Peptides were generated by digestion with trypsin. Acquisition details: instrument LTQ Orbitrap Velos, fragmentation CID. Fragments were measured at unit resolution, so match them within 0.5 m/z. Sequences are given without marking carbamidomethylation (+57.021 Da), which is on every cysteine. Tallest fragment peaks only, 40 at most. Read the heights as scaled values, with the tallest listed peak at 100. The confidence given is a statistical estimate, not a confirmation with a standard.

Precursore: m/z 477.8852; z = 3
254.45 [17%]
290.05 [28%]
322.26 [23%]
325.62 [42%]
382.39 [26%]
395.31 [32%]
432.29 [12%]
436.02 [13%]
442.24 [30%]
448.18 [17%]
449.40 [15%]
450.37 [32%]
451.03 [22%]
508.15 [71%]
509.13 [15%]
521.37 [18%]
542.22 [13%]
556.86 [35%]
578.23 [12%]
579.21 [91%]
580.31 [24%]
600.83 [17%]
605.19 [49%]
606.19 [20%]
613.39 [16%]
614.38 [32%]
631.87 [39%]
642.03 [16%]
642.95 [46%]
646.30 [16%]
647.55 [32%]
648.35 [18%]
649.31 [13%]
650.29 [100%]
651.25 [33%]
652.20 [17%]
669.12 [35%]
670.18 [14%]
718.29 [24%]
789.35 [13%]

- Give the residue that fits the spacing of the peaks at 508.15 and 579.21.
  The peaks are 71.06 apart, matching alanine (A) with residue mass 71.04.

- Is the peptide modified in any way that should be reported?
  Yes. On the peptide: oxidation on M1 and a heavy SILAC label on R12.

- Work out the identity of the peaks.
  y5 650.29
y4 579.21
y3 508.15
y11^2+ 642.95
y5^2+ 325.62
y9^2+ 556.86
b6 669.12
y5 isotope 651.25
y10^2+ 614.38
y4^2+ 290.05
y6^2+ 382.39
y4 isotope 580.31
y2 322.26
y8^2+ 521.37
y3 isotope 509.13
b6 isotope 670.18

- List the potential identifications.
  M(ox)GDADYLAAWHR(+10) (confidence 99%)

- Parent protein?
  Protein deacetylase HDAC6 (HDAC6, Q9UBN7), residues 710 to 721.

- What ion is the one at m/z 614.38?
  m/z 614.38: y10^2+, the last 10 residues (DADYLAAWHR), charge 2+.